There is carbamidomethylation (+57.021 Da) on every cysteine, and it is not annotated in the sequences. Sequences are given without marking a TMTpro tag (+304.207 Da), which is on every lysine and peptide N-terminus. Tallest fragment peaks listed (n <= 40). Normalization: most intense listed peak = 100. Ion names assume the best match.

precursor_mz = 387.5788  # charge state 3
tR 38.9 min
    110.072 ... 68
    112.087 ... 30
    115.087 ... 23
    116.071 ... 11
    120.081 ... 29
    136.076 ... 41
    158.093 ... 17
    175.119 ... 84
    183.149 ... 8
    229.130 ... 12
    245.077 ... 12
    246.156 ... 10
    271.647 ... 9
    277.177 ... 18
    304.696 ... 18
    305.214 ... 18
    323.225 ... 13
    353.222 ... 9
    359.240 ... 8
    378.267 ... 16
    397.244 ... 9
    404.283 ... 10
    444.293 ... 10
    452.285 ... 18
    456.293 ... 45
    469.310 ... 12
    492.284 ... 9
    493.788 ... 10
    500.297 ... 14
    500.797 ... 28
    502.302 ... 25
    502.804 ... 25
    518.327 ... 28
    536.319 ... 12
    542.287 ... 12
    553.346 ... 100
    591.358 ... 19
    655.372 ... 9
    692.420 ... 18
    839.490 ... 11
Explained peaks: 175.119: y1; 246.156: y2; 359.240: y3; 456.293: y4; 553.346: y5; 277.177: y5(2+); 452.285: b1; 304.696: b2(2+); 353.222: b3(2+); 158.093: y1-NH3; 229.130: y2-NH3; 536.319: y5-NH3; 692.420: y6-NH3; 591.358: b2-NH3; 112.087: imm. R-NH3; 120.081: imm. F; 305.214: cleaved tag
Top hit: FRPPIAR
Confidence: 99%
Share of listed intensity explained: 53%; Cleavages seen: 6 of 6; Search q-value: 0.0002; Precursor neutral mass: 1159.715 Da

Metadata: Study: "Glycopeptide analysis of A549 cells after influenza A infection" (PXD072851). Sample details: organism: Homo sapiens; influenza A virus; strain: A549; material: cells; fraction: F14. Proteins were digested with trypsin. Fragmentation method: HCD.